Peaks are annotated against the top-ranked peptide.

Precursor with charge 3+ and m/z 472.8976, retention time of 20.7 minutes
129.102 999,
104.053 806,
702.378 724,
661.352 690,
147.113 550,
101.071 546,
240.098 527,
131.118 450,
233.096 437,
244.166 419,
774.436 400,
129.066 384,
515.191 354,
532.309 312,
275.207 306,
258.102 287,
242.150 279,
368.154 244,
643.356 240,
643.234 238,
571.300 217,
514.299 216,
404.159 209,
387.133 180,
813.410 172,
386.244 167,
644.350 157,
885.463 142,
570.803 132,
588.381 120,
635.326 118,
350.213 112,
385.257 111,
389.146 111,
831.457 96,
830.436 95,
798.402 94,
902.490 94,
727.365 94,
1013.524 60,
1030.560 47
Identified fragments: 147.11: y1; 275.21: y2; 532.31: y4; 661.35: y5; 774.44: y6; 902.49: y7; 1030.56: y8; 635.33: y10 2+; 387.13: b3; 515.19: b4; 129.10: y1-H2O; 385.26: y3-H2O; 386.24: y3-NH3; 514.30: y4-H2O; 885.46: y7-NH3; 1013.52: y8-NH3; 570.80: y9-H2O 2+; 571.30: y9-NH3 2+; 240.10: int E(-18.01)Q; 242.15: int QL; 368.15: int E(-18.01)QQ; 101.07: Q immonium; 104.05: M immonium
Candidate: M(+15.99)E(-18.01)QQQLEEQKK
Confidence in the match: likely

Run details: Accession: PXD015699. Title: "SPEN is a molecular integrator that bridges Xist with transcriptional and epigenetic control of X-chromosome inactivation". Taxonomy: Mus musculus. Sample conditions: material: nuclear extract; extract: GFP-trap immunoprecipitate. The proteins had been digested by trypsin. The mass spectrometer used was Q Exactive HF-X, with HCD as the fragmentation method.